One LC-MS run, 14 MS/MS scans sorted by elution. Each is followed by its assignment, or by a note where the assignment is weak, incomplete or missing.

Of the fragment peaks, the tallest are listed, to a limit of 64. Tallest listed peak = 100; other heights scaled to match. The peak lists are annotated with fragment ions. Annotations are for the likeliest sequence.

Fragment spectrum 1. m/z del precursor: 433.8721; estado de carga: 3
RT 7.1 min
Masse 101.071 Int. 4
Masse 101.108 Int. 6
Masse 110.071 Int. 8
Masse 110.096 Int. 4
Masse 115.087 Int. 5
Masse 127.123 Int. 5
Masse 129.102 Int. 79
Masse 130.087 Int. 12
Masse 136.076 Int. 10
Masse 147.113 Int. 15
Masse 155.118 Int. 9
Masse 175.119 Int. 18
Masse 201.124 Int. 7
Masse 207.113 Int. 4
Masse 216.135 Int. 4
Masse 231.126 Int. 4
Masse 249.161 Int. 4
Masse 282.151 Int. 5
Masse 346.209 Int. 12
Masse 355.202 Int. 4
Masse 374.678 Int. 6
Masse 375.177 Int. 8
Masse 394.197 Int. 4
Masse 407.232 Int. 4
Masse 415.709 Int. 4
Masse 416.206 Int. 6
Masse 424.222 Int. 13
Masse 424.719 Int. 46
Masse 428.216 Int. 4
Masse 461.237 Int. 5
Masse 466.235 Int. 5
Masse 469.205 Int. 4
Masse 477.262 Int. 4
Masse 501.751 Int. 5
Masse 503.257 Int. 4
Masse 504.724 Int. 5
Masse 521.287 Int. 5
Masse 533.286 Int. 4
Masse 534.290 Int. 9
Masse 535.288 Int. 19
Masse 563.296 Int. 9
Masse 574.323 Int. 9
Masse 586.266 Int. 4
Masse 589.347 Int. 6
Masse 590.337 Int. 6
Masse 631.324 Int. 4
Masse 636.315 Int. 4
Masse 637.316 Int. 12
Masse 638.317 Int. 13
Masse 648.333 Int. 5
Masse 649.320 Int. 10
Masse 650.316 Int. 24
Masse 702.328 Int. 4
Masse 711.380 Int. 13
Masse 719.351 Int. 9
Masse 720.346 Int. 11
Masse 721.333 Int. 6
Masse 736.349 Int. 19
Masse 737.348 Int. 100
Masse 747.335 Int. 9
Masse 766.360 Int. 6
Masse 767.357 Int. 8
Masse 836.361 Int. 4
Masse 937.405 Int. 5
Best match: unknown

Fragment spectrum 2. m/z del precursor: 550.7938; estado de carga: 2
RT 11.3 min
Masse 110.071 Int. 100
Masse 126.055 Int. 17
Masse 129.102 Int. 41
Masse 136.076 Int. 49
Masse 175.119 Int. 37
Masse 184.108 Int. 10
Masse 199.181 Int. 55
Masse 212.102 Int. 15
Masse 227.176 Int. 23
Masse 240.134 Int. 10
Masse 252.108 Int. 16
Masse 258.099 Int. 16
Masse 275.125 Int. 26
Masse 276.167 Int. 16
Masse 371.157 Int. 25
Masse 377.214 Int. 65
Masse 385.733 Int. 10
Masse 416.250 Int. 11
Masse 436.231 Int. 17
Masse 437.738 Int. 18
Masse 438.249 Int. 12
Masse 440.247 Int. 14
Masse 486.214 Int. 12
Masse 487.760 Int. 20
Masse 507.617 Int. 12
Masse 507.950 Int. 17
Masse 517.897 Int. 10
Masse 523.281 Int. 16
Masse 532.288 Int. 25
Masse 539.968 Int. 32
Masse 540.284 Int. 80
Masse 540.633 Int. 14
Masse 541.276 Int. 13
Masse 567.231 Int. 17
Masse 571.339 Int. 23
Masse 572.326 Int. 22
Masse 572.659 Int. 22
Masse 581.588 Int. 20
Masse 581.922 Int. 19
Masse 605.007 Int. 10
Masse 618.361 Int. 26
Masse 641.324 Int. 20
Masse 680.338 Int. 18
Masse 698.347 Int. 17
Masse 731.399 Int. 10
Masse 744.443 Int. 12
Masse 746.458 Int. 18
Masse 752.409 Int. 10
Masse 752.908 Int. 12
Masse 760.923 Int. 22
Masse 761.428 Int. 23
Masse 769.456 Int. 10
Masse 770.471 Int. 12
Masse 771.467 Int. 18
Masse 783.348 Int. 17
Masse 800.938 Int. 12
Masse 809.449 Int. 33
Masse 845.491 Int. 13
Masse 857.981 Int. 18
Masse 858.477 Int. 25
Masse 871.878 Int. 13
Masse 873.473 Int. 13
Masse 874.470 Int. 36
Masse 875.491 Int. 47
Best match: no confident match

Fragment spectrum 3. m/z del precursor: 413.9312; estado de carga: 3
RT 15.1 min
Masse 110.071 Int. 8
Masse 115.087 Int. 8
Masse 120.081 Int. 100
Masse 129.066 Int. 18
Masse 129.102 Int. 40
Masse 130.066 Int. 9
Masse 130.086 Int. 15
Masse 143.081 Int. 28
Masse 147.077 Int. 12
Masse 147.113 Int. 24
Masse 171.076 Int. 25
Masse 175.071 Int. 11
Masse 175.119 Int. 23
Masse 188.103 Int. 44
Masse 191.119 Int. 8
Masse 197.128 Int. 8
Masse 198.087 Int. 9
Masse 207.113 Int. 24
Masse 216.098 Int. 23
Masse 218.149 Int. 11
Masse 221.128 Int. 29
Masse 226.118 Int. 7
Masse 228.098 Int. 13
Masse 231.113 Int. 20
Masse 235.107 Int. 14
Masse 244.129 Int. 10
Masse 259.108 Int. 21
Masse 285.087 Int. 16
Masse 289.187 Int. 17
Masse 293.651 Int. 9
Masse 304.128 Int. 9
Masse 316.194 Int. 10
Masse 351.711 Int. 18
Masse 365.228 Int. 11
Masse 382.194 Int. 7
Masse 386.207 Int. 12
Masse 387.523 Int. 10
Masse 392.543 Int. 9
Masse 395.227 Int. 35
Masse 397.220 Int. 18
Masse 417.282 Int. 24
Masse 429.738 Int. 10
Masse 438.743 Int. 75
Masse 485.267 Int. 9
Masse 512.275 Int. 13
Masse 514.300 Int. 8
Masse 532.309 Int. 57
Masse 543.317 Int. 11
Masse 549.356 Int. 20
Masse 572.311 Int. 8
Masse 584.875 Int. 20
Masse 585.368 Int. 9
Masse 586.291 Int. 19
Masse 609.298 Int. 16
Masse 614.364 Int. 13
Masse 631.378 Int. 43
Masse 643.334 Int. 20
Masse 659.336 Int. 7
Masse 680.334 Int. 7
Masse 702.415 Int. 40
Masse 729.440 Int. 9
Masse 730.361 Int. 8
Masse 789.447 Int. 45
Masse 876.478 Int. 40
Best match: unidentified

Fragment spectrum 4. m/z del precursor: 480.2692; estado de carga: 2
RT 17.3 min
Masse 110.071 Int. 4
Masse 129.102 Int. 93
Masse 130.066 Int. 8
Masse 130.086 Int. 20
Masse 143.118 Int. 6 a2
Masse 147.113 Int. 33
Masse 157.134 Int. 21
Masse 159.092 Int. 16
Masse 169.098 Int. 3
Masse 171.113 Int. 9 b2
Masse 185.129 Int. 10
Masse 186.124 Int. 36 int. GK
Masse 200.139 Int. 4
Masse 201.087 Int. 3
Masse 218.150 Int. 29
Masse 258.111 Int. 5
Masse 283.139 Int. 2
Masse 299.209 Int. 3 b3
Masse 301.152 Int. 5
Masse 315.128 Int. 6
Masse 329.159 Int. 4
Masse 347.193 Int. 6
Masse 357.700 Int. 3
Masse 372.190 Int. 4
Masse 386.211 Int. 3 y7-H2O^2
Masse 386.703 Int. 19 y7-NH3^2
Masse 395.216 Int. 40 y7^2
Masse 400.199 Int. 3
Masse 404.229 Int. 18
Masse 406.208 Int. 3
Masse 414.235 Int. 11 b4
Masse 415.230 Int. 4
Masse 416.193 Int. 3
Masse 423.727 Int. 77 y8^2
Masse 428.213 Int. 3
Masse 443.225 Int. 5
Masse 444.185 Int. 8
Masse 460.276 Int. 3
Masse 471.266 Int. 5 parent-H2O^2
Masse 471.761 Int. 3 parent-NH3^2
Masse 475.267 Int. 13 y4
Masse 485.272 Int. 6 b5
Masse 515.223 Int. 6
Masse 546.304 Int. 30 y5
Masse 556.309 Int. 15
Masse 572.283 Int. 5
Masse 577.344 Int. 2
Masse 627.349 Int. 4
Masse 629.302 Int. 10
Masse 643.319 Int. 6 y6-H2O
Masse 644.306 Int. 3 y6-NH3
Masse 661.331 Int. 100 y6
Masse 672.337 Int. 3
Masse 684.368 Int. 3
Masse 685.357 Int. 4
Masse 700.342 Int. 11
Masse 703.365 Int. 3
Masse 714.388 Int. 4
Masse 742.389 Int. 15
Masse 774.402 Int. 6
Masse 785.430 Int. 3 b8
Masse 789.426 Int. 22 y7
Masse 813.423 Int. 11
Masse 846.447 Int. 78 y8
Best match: LGKDARSGR - possible, 60%

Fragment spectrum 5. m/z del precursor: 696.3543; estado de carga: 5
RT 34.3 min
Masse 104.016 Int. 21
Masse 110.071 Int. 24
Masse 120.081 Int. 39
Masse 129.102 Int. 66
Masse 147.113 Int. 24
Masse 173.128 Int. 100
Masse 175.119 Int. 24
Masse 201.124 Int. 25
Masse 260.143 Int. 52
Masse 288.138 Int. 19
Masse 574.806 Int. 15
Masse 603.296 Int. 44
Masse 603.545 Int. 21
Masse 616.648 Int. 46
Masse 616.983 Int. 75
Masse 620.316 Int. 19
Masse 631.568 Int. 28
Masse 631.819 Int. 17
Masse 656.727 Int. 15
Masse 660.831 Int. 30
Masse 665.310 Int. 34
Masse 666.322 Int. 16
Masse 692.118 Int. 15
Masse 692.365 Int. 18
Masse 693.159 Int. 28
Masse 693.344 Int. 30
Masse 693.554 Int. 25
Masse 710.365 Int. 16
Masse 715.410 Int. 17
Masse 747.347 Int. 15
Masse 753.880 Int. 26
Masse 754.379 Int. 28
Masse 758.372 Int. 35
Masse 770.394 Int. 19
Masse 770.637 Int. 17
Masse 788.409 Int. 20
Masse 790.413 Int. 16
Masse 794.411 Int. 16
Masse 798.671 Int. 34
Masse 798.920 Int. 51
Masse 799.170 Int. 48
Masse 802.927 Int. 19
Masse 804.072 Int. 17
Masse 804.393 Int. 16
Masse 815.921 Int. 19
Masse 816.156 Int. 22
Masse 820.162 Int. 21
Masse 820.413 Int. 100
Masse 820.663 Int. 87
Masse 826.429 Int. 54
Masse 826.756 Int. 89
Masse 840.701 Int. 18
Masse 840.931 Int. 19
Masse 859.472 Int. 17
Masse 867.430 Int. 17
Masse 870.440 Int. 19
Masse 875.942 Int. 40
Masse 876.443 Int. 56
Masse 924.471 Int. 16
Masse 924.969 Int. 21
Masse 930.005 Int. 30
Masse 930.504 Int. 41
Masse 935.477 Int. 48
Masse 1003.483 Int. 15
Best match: unidentified

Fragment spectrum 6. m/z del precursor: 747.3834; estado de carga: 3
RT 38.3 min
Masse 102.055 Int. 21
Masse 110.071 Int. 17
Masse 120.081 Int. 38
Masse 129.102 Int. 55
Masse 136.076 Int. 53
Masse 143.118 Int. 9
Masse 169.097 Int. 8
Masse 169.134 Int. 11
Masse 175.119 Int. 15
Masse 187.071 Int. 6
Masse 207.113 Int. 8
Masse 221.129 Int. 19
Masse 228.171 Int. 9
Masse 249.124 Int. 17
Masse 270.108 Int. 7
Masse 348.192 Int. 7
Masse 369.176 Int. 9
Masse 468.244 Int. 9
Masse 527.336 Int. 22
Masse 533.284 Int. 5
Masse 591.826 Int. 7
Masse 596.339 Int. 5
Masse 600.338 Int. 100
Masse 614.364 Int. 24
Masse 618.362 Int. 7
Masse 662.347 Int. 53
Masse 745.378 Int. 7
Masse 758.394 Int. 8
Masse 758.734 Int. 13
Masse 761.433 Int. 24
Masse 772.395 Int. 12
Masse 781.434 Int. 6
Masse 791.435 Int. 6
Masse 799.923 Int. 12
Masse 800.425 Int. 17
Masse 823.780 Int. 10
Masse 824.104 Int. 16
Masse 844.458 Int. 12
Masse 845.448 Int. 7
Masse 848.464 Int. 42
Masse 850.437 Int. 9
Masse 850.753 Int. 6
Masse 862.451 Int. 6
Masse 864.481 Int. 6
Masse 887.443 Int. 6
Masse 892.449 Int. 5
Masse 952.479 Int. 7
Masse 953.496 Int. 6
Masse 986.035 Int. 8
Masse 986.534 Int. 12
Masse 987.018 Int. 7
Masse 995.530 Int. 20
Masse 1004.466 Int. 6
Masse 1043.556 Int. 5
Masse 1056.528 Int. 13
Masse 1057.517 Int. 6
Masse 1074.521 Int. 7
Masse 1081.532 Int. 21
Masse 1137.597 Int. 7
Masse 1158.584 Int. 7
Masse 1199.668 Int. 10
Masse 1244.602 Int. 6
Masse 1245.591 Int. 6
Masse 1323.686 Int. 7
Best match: no confident match
Part of the spectrum fits: YGVKGLYNGEYFSFSPAALR (3+), giving y1 at 175.12, y6 at 614.36, b6 at 618.36, y7 at 761.43, y8 at 848.46, y9 at 995.53, b10 at 1081.53, b11 at 1244.60

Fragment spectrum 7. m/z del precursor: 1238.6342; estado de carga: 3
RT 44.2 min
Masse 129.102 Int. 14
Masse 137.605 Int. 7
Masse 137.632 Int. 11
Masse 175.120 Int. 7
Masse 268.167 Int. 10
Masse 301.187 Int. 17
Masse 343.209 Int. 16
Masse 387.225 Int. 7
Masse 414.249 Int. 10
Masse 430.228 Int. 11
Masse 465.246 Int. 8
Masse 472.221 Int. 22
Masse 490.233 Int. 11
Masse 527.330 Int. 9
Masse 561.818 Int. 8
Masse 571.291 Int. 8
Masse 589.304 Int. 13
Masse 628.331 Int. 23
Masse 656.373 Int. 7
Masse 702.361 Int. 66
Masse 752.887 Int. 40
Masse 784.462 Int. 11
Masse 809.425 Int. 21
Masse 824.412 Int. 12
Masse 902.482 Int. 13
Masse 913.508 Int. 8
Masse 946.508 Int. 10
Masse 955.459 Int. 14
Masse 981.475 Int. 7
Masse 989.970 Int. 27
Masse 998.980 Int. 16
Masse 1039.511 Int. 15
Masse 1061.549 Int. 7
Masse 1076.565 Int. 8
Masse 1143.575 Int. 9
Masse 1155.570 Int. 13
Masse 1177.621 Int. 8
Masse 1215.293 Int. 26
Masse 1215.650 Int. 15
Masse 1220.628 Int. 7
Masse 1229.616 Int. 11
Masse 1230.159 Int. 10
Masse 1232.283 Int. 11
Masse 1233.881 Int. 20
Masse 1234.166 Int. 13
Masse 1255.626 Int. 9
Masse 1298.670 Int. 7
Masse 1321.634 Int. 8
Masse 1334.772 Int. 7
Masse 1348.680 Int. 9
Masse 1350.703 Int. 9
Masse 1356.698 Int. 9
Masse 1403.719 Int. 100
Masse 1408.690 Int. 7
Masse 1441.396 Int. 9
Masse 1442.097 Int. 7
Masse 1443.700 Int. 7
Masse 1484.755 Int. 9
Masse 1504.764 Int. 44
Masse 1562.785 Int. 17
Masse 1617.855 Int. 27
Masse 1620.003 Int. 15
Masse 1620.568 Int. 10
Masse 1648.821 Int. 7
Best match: no peptide assigned

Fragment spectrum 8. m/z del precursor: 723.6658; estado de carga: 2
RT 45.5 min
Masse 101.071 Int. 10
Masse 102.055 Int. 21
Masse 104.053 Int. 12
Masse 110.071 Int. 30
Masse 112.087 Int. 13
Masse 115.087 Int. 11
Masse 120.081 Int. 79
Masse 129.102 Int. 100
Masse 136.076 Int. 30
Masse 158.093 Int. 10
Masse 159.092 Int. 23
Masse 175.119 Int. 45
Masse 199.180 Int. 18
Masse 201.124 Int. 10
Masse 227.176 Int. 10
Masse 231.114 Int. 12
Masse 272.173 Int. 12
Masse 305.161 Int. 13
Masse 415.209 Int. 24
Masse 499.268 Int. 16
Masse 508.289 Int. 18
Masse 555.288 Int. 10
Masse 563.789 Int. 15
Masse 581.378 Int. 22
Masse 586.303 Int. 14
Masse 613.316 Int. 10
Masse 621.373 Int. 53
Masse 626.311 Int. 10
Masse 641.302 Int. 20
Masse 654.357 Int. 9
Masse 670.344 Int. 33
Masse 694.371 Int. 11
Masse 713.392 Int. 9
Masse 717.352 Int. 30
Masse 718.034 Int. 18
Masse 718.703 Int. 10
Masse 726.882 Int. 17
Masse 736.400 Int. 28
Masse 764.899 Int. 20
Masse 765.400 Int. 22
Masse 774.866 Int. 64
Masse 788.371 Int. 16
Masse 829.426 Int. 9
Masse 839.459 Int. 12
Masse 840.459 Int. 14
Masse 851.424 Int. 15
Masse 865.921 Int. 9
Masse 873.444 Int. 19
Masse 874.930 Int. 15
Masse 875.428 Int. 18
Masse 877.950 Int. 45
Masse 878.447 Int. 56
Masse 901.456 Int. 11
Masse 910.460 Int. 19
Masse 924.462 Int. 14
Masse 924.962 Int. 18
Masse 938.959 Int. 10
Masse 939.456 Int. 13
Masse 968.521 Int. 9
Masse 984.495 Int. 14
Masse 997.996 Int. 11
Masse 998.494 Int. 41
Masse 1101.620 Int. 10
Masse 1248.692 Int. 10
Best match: no reliable match

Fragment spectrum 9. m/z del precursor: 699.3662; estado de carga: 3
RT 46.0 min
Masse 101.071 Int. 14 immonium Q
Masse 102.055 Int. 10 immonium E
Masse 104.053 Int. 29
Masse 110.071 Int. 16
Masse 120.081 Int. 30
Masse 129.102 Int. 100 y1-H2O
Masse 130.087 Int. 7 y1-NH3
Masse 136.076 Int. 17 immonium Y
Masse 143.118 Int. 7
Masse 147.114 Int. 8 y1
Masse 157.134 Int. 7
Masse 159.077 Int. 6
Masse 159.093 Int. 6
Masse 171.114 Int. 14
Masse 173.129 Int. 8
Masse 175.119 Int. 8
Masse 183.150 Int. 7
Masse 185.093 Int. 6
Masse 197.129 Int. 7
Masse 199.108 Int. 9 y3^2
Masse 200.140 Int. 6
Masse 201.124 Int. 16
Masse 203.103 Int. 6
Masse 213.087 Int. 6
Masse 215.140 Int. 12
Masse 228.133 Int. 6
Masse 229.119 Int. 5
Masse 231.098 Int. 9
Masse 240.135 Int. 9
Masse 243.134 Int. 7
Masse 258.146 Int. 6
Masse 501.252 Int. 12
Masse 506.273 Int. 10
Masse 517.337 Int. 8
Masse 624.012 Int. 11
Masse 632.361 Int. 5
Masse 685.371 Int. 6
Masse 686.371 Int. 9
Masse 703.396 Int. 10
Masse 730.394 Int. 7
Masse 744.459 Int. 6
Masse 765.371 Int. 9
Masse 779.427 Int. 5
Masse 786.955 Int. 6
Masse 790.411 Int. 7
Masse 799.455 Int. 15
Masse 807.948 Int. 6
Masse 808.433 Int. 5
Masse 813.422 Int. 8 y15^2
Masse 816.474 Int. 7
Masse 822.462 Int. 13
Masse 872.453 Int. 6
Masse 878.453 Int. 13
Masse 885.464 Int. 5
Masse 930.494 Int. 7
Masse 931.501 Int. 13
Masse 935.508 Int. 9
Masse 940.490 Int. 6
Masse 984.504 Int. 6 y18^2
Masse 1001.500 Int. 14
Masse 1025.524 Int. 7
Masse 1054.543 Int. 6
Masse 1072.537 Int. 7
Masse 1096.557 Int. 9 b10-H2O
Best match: KNVETAVKEDQASVSIYSK - possible, 50%

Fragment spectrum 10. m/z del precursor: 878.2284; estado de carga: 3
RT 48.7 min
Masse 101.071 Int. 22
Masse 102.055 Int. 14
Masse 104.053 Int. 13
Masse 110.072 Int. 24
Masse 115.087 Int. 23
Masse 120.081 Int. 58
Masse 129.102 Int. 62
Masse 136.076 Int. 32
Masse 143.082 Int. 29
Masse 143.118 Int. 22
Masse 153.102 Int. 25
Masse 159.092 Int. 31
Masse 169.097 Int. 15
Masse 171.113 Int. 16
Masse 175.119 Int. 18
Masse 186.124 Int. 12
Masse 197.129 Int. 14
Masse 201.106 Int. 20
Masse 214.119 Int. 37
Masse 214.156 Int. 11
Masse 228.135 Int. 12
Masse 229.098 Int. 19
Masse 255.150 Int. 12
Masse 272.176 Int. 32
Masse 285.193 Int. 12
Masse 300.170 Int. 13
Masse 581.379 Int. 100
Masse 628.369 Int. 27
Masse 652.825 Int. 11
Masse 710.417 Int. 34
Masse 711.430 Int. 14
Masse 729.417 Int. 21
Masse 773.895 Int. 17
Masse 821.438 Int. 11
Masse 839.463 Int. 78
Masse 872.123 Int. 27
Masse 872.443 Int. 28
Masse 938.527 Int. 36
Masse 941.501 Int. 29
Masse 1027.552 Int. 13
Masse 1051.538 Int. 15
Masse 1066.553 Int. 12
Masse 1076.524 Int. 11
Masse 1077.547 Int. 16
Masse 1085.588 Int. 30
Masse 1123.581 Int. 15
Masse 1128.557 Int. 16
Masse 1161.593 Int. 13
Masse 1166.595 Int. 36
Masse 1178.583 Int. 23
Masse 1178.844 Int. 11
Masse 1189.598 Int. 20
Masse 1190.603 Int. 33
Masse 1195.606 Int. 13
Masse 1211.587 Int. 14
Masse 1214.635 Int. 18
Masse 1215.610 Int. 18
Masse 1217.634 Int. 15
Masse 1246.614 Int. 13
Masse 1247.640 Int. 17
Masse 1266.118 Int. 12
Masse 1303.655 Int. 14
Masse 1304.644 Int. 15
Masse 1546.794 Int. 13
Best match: unassigned
Part of the spectrum fits: WLYDNRDLIGGLEFVEEPPVLR (3+), giving y1 at 175.12, b2 at 300.17, y5 at 581.38, y6 at 710.42, y7 at 839.46, y8 at 938.53, b9 at 1189.60, y10 at 1214.64, b10 at 1246.61

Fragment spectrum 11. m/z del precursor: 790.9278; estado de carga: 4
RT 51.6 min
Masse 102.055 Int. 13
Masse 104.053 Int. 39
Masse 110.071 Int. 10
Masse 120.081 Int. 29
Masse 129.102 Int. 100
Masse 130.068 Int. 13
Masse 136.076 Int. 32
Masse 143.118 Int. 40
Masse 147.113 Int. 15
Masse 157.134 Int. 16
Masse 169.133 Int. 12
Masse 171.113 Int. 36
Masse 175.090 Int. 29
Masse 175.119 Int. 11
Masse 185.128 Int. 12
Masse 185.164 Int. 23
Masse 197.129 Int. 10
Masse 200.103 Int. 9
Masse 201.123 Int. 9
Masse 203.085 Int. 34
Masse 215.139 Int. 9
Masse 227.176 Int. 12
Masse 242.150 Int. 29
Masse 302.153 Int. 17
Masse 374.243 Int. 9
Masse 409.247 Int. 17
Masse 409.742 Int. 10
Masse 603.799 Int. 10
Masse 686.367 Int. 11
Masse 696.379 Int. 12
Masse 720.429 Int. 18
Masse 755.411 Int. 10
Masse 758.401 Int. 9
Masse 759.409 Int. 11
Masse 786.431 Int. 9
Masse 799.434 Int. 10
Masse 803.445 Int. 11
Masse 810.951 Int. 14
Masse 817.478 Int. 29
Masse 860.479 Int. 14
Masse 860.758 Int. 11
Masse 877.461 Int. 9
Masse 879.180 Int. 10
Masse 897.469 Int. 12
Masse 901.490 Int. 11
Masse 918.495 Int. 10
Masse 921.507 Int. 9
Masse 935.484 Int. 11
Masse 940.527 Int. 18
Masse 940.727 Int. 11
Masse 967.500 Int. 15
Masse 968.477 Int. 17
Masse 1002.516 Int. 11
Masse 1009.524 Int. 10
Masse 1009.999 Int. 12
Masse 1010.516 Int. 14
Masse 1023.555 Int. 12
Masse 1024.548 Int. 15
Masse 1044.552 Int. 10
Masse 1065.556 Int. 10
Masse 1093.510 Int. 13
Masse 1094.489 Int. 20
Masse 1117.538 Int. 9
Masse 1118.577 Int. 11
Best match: none found

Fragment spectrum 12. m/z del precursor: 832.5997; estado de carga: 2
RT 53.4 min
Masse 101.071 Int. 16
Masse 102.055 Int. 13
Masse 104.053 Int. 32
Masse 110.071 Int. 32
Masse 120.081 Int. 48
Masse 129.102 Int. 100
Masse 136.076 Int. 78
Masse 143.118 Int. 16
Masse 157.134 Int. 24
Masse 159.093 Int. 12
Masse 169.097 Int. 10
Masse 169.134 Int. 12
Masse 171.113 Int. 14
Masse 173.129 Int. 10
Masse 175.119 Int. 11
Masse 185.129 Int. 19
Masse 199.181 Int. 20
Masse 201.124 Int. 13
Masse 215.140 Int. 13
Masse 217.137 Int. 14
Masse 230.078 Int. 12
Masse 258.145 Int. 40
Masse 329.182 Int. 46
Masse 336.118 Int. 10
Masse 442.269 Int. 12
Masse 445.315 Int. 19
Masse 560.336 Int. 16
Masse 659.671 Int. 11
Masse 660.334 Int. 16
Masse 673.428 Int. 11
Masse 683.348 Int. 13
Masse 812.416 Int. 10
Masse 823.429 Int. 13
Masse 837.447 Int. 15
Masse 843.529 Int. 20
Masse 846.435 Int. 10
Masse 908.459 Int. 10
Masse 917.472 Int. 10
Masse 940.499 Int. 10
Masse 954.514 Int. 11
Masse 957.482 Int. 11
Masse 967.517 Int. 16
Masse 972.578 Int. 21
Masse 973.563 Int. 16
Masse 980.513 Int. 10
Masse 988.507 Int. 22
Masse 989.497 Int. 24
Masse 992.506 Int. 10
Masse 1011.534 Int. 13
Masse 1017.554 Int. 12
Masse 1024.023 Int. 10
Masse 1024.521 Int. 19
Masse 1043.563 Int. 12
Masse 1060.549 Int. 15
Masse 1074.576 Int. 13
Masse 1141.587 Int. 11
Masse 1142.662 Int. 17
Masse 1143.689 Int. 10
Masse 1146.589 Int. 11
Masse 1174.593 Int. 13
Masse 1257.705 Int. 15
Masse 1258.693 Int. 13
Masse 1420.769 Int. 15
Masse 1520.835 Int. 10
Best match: none found

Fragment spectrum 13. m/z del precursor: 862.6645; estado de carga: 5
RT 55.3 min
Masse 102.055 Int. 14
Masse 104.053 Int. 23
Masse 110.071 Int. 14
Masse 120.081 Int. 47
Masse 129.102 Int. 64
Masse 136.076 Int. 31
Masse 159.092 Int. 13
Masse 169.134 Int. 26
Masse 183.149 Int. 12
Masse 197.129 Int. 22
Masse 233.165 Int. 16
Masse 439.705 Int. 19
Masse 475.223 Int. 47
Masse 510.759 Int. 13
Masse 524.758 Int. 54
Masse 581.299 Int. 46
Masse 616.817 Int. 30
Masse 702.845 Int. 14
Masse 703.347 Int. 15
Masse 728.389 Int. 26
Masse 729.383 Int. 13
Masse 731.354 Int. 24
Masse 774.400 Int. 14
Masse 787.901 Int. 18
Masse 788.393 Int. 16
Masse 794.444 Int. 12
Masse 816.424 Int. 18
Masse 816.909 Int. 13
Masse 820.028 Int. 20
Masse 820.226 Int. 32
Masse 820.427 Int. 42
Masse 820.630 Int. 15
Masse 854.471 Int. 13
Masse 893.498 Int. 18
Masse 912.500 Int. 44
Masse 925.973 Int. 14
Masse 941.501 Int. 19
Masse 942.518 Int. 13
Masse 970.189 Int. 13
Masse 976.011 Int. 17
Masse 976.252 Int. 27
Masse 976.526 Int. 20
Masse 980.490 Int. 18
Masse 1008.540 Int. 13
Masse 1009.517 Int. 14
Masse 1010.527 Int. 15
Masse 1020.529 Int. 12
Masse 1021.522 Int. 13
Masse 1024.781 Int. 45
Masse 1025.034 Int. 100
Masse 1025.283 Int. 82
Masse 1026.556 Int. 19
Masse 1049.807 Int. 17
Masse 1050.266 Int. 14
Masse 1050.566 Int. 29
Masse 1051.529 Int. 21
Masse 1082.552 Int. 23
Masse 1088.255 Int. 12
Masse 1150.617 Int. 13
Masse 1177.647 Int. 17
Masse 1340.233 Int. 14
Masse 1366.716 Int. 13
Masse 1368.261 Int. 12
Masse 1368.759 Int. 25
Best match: unassigned

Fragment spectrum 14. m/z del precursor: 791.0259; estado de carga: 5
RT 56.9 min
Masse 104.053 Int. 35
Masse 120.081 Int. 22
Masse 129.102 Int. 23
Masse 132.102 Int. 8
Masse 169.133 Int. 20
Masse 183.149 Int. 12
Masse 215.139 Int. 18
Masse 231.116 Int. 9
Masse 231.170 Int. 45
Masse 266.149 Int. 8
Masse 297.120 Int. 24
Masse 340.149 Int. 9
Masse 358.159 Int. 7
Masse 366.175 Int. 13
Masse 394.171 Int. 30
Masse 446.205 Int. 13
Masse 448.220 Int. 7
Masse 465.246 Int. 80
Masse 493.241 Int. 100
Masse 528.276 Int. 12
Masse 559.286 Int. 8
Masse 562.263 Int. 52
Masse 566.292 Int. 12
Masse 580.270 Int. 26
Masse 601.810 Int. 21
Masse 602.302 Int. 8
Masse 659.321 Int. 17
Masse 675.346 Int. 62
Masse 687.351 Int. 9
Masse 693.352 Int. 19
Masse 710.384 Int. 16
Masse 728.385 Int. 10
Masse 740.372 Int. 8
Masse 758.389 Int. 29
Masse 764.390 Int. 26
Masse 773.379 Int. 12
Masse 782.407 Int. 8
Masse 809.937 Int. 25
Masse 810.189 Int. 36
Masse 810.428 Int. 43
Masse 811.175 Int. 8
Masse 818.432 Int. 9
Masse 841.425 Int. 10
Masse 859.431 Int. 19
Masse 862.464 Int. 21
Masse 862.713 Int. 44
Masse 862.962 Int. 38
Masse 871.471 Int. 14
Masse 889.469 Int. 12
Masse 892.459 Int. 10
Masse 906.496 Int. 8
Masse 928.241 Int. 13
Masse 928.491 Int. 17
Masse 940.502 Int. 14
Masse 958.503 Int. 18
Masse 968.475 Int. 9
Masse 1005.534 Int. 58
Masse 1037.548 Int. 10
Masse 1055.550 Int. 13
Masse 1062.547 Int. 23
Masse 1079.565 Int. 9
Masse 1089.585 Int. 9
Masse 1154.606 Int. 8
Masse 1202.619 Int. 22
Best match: unassigned

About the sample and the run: The sample is from Akkermansia muciniphila ATCC BAA-835. Sample details: strain: MucT (ATCC BAA-835); material: cells; medium: basal medium; treatment: vehicle control; time: 12 h. enzyme=trypsin. Fragmentation by HCD; spectra measured on Orbitrap Exploris 480.